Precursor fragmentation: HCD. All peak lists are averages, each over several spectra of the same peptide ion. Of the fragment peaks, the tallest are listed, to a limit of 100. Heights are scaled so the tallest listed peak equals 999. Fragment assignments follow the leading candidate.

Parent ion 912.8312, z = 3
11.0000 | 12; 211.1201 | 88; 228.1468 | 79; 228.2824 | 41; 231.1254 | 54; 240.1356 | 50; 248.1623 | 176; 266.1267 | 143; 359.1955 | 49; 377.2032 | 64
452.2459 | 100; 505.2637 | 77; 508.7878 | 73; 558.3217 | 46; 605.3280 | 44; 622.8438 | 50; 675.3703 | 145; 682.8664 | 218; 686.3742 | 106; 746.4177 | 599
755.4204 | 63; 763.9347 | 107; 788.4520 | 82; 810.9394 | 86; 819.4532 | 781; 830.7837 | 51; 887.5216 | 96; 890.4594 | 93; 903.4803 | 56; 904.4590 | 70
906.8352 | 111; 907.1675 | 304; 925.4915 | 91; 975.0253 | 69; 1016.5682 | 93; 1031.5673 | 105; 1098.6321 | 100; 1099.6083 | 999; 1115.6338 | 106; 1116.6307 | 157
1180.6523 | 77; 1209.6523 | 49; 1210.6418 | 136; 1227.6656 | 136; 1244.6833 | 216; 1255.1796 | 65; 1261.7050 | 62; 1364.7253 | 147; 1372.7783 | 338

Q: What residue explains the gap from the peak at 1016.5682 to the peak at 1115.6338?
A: gap=99.0656; residue=valine (V); residue mass=99.0684

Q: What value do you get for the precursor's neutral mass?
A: 2735.472 Da = 3 × (m/z − 1.00728).

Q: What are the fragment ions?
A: 248.1623 [y2 +TK]; 377.2032 [y3 +E]; 505.2637 [y4 +Q]; 675.3703 [y6 +GL]; 788.4520 [y7 +I]; 887.5216 [y8 +V]; 1099.6083 [y10 +PD]; 1227.6656 [y11 +Q]; 1364.7253 [y12 +H]; 682.8664 [y12²⁺]; 1255.1796 [y22²⁺]; 228.1468 [b2 +AR]; 903.4803 [b8]; 452.2459 [b8²⁺]; 1016.5682 [b9 +I]; 508.7878 [b9²⁺]; 1115.6338 [b10 +V]; 558.3217 [b10²⁺]; 1244.6833 [b11 +E]; 622.8438 [b11²⁺]; 1372.7783 [b12 +K]; 755.4204 [b13²⁺ +H]; 819.4532 [b14²⁺ +Q]; 925.4915 [b16²⁺ +PD]; 975.0253 [b17²⁺ +V]; 1031.5673 [b18²⁺ +I]; 1116.6307 [b20²⁺ +GL]; 1180.6523 [b21²⁺ +Q]; 359.1955 [y3-H2O]; 1209.6523 [y11-H2O]; 1210.6418 [y11-NH3]; 605.3280 [y11-H2O²⁺]; 211.1201 [b2-NH3]; 686.3742 [b6-NH3]; 746.4177 [b13-H2O²⁺]; 810.9394 [b14-NH3²⁺]; 906.8352 [prec-H2O³⁺]; 907.1675 [prec-NH3³⁺]; 266.1267 [HQ internal]

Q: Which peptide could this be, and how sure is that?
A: ARPHQLEAIVEKHQPDVIGLQETK, probability 99%

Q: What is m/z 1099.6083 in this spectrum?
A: That peak, m/z 1099.6083, is y10: the last 10 residues (PDVIGLQETK), charge 1+.

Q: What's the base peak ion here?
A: The peak at m/z 1099.6083 belongs to y10, i.e. the last 10 residues (PDVIGLQETK), charge 1+.

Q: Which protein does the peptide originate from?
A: Exodeoxyribonuclease III (xthA, P09030), residues 13 to 36.

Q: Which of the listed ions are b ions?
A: b2, b8, b9, b10, b11, b12, b13, b14, b16, b17, b18, b20 and b21.